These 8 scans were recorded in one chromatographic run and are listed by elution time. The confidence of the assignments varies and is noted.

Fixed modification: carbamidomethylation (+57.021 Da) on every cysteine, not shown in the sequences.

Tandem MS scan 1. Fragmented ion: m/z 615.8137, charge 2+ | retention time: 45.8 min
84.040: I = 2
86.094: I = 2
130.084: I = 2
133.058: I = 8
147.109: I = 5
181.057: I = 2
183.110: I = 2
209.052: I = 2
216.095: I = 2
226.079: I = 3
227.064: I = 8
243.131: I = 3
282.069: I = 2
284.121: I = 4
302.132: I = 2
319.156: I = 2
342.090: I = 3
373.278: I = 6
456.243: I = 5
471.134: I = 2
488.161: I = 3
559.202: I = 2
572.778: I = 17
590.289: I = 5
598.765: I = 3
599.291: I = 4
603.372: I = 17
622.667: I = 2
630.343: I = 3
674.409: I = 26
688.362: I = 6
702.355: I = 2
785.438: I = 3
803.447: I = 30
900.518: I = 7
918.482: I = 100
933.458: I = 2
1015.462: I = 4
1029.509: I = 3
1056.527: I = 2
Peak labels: nothing assigned
Peptide call: unassigned

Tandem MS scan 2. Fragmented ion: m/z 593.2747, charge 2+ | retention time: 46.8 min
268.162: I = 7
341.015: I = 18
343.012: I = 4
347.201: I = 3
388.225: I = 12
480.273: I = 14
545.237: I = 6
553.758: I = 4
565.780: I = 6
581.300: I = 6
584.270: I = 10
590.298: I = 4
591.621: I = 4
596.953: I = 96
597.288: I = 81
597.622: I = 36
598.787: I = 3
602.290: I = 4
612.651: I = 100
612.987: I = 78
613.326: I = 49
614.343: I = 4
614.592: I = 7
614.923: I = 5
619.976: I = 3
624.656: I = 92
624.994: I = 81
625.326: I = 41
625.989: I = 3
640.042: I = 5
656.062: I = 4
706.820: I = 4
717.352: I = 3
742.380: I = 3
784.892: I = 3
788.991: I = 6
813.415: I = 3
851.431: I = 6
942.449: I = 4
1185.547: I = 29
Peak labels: 742.380 is y7, 813.415 is y8, 942.449 is y9, 584.270 is precursor-H2O++
Peptide call: NEEAGSELSHL
Certainty: toss-up

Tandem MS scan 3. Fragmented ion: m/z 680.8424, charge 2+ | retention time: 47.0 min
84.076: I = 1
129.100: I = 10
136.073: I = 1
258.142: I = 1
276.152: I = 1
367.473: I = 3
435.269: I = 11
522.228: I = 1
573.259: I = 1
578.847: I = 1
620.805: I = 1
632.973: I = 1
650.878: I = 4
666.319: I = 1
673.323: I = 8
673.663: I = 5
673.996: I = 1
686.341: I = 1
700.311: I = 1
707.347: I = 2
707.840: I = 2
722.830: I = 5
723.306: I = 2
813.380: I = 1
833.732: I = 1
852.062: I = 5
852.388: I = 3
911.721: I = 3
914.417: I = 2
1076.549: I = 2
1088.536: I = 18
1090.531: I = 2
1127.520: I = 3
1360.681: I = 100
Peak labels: 276.152 is y2, 522.228 is y4, 1088.536 is y10, 258.142 is y2-H2O, 1360.681 is precursor
Peptide call: SGKPGLGIEMDEK
Certainty: likely

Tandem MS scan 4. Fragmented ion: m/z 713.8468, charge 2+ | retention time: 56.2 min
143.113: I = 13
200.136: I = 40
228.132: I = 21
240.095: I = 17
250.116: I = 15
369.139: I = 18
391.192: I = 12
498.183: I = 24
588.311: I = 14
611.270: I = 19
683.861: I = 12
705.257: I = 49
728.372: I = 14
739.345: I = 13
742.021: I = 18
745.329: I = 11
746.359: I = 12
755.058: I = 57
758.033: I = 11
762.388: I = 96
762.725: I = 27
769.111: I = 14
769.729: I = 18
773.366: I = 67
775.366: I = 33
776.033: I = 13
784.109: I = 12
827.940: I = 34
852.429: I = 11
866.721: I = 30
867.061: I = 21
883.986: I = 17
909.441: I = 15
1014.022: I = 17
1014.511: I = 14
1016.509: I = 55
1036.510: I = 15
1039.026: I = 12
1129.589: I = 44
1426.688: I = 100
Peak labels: nothing assigned
Peptide call: unknown

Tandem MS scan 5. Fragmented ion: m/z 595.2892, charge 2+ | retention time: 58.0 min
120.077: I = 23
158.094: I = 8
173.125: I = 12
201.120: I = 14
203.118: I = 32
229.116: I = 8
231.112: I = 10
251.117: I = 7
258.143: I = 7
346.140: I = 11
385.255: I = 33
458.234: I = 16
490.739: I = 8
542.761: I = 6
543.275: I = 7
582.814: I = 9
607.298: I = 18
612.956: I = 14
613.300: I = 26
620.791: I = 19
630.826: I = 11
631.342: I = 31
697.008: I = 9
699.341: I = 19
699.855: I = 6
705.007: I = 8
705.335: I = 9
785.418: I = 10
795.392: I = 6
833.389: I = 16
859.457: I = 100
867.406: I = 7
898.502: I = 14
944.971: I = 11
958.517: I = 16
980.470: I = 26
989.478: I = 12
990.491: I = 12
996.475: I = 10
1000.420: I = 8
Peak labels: 833.389 is y6, 989.478 is y8, 201.120 is b2, 258.143 is b3, 158.094 is y1-NH3, 543.275 is y9-NH3++
Peptide call: SLGVWDDIER
Certainty: long shot

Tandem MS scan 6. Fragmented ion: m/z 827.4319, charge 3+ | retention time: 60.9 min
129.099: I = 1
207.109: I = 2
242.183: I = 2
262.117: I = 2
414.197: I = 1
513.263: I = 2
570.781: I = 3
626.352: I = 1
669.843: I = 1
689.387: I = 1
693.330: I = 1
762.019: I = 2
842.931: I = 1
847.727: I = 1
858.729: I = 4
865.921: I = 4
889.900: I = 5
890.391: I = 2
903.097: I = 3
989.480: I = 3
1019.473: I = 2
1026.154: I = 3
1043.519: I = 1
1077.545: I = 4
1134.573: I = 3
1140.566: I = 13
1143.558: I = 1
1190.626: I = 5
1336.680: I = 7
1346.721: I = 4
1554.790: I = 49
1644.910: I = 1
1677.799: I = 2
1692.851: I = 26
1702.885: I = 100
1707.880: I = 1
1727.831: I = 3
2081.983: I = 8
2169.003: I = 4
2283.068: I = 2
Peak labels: 689.387 is y7, 693.330 is b6, 1134.573 is b10, 1346.721 is b12, 890.391 is b8-H2O
Peptide call: IYSSQNNTIILVTDQTGAETLAK
Certainty: toss-up

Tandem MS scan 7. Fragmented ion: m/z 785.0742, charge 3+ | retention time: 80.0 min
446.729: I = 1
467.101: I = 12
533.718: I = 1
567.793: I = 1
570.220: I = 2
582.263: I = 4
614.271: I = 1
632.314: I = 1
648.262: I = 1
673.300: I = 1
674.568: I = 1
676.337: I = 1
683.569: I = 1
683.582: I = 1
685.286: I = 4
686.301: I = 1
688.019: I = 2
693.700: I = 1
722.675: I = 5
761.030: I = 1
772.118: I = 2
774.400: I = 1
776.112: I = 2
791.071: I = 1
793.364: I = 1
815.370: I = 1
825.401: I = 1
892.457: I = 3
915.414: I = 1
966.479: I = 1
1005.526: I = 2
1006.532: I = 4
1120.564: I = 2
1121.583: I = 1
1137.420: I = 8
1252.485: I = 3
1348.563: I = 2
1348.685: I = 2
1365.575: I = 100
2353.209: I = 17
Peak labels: 1006.532 is y8, 1120.564 is y9, 1348.685 is y11, 892.457 is b8, 446.729 is b8++, 1005.526 is b9, 567.793 is b10++, 632.314 is b6-H2O, 2353.209 is precursor
Peptide call: HVLN[Deamidated]GQELIEVNPLFEEIMK
Certainty: likely
Runners-up: HVLNGQ[Deamidated]ELIEVNPLFEEIMK (long shot)
Positional isomers that this scan does not fully resolve.

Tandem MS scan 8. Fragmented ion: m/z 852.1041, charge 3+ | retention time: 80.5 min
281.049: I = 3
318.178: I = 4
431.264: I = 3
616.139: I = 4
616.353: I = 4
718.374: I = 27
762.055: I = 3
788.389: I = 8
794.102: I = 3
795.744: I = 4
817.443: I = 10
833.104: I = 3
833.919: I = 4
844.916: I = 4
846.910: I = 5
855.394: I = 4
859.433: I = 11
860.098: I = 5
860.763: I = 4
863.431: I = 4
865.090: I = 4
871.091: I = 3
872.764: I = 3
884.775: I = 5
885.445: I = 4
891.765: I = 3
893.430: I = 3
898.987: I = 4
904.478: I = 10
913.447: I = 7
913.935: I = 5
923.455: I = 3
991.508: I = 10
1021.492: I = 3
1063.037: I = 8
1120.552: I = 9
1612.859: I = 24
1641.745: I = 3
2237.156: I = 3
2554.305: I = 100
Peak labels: 718.374 is y6, 817.443 is y7, 904.478 is y8, 991.508 is y9, 1120.552 is y10, 913.447 is y17++, 2237.156 is y21, 318.178 is b3, 431.264 is b4, 616.353 is b6, 2554.305 is precursor
Peptide call: AVFLGQLPGDISTLESSVSVDEIR + a sodium ion in place of a proton (+21.982 Da) (site open)
Certainty: toss-up

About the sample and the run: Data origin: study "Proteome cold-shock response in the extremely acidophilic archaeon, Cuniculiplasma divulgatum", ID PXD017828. Taxon: Cuniculiplasma divulgatum. Protease: trypsin.